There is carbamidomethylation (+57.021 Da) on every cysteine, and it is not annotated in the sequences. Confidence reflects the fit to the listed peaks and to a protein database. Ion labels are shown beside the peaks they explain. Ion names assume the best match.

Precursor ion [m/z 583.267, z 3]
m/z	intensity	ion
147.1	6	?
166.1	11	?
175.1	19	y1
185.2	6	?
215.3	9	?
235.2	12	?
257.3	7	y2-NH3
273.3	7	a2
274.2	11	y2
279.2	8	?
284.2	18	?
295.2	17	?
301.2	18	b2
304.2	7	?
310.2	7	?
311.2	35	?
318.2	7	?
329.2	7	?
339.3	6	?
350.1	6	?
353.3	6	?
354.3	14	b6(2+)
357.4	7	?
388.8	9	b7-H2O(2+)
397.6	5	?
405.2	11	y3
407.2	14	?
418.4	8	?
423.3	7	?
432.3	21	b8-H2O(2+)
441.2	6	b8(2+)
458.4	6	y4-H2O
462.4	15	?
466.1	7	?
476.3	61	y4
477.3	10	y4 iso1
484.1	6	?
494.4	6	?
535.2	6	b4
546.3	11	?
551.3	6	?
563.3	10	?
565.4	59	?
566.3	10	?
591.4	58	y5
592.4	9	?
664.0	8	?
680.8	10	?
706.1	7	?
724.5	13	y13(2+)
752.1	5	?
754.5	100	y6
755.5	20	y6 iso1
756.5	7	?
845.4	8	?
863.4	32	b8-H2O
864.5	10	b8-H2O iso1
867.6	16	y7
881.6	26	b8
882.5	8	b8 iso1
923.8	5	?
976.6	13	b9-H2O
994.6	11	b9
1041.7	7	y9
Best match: YHPHGDSSIYDAMVR, 99%
Chemical formula: C76H110N22O24S | Explained intensity: 57% | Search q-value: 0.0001

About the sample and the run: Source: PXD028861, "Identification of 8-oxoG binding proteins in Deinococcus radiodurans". The sample derives from Deinococcus radiodurans R1 = ATCC 13939 = DSM 20539. The sample: strain: R1 (ATCC 13939); material: whole-cell lysate; genotype: wild type; treatment: 8-oxoG-modified RNA bait; medium: TGY; time: harvested at OD600 0.8; extract: RNA affinity pull-down eluate. Cleaved with trypsin. Peptides were fragmented with HCD. Fragment tolerance: 0.5 m/z.